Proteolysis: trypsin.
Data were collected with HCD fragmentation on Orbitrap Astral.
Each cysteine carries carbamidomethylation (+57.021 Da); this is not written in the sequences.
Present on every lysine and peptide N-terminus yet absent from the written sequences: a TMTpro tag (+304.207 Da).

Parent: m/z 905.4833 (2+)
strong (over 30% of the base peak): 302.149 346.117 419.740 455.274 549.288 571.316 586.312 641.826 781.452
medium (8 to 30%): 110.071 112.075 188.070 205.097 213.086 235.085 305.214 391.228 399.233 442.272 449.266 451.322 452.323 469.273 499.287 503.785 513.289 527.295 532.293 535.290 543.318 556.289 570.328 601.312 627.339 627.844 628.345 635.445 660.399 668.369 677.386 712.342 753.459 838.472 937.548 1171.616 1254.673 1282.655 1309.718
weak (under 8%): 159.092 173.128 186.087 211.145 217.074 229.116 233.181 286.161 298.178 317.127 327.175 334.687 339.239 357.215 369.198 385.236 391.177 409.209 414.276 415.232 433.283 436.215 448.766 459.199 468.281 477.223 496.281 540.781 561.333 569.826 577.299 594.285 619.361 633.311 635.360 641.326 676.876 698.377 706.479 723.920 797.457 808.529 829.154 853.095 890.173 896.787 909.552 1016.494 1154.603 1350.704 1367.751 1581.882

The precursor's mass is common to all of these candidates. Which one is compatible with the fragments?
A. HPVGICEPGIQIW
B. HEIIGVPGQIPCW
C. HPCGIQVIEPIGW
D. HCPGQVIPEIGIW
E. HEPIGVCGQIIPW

HEPIGVCGQIIPW, candidate E.

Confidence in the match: almost certain, 99%
Identified fragments: y2 = 302.149; b2 = 571.316; b9^2+ = 641.826; b7^2+ = 549.288; b4 = 781.452; int. CGQ = 346.117; b6 = 937.548; imm(H) = 110.071; a4 = 753.459; b5 = 838.472; y1 = 205.097; b1 = 442.272; b9 = 1282.655; b6^2+ = 469.273; a2 = 543.318; cleaved tag = 305.214; b3 = 668.369; a6 = 909.552; int. CGQI = 459.199; a1 = 414.276; y3 = 415.232; b8 = 1154.603; y12-H2O = 1350.704; b10^2+ = 698.377; imm(W) = 159.092; int. GVC = 317.127; b9-NH3^2+ = 633.311